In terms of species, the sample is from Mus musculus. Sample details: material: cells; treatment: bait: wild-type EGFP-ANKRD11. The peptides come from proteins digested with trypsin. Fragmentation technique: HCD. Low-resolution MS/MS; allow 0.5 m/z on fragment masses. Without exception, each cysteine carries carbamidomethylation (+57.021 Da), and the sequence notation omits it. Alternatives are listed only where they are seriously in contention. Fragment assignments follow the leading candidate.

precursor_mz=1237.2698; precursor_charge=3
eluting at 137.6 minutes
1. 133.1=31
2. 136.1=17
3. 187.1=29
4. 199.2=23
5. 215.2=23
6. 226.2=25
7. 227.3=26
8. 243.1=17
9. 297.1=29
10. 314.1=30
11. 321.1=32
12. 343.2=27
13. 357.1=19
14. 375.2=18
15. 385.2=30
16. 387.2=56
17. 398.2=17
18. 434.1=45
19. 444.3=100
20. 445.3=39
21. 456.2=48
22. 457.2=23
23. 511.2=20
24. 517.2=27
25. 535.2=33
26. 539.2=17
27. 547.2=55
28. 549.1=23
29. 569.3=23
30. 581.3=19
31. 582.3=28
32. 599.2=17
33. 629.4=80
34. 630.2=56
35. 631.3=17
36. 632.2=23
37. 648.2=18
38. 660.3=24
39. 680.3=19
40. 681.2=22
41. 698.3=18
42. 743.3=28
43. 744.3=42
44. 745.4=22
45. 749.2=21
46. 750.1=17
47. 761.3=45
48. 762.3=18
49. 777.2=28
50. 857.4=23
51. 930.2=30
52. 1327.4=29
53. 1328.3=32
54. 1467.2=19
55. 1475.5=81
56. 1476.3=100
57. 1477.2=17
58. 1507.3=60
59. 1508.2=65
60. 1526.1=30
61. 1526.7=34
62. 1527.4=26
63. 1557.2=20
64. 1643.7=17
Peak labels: 444.3: y4, 629.4: y6, 744.3: y7, 857.4: y8, 581.3: y16^3+, 1327.4: y23^2+, 1475.5: y26^2+, 1526.1: y27^2+, 227.3: b2, 387.2: b3, 547.2: b4, 660.3: b5, 761.3: b6, 743.3: b6-18, 199.2: a2, 136.1: immonium Y, 445.3: y4 isotope, 745.4: y7 isotope, 762.3: b6 isotope
Likeliest peptide: ILCCITPQAPQCYAEYVTYTGSYLLDGKPLSK
Posterior probability: 90%
Other candidates: none found
Modifications: only the fixed ones | Precursor mass error: -0.1 ppm | Share of listed intensity explained: 37% | Bond coverage: 11 of 31 | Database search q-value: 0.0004 | Precursor neutral mass: 3708.788 Da